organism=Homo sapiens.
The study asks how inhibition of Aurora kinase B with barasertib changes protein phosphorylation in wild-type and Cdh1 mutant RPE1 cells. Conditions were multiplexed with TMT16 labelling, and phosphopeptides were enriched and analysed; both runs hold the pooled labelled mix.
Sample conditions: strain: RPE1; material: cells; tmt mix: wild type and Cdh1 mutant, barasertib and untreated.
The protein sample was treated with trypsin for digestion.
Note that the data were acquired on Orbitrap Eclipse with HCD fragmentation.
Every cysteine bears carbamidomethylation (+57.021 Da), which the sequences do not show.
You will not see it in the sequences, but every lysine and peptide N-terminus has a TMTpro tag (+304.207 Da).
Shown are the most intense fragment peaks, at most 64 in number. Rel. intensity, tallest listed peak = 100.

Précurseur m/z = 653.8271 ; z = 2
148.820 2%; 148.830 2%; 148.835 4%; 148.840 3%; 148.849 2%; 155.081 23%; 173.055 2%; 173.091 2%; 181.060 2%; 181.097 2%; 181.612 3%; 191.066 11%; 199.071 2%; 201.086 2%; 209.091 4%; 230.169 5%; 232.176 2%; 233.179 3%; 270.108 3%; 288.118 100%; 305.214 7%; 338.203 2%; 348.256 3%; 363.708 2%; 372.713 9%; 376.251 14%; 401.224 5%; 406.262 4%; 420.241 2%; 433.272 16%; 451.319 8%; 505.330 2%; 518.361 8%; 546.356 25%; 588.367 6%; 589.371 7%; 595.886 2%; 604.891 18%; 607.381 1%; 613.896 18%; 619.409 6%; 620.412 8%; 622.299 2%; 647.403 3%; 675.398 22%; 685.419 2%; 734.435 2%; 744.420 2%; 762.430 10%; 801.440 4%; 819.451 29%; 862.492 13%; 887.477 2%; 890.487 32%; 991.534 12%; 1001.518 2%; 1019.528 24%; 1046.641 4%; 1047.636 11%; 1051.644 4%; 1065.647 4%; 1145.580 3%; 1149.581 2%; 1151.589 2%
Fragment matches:
y2 +GD: 191.07
y3 +P: 288.12
b1 +A: 376.25
b2 +G: 433.27
b3 +L: 546.36
b4 +E: 675.40
b5 +S: 762.43
b6 +G: 819.45
b7 +A: 890.49
b8 +E: 1019.53
y2-H2O: 173.06
y3-H2O: 270.11
b5-H2O: 744.42
b6-H2O: 801.44
b8-H2O: 1001.52
a1: 348.26
a3: 518.36
a4: 647.40
a5: 734.44
a7: 862.49
a8: 991.53
int PG: 155.08
int AE-CO: 173.09
int AE: 201.09
intact tag: 305.21
Suggested sequence: AGLESGAEPGD [secure]
Mods: only the fixed ones; Chemical formula: C48[13C]7H88N12[15N]2O22; Intensity explained: 68%; Backbone bonds with an ion: 9 of 10; Observed mass: 1305.640 Da; Residues the ladder does not order: G10-D11